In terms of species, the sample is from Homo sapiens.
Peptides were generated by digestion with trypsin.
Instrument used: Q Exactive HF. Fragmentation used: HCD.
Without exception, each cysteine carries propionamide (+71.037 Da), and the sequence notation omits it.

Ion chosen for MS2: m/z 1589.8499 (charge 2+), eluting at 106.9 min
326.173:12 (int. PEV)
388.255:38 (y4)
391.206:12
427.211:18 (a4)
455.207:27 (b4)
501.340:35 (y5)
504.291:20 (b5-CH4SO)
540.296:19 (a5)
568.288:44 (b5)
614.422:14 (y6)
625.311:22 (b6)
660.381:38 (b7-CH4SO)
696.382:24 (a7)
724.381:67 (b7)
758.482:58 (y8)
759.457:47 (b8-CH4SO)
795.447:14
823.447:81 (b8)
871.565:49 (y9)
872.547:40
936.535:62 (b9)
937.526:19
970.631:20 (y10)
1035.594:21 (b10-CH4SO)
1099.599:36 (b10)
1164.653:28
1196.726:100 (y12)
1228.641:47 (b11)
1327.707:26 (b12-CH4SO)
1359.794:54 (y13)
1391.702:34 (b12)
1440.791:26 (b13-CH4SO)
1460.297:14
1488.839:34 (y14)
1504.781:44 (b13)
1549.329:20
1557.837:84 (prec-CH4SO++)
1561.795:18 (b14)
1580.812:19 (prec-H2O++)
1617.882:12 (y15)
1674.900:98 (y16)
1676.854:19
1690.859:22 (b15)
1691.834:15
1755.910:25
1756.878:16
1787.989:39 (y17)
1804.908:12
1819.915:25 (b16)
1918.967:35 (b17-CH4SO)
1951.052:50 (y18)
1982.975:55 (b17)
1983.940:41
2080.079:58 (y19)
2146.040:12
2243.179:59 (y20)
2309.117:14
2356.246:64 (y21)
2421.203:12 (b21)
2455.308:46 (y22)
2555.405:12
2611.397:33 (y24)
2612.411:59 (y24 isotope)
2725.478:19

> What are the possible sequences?
1. LM[+15.9949]GHLGVVLYEYLGEEYPEVLGSILGALK (secure, 99%)

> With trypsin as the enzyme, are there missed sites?
There are none.

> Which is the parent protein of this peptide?
Splicing factor 3B subunit 1 (SF3B1, O75533), residues 970 to 998.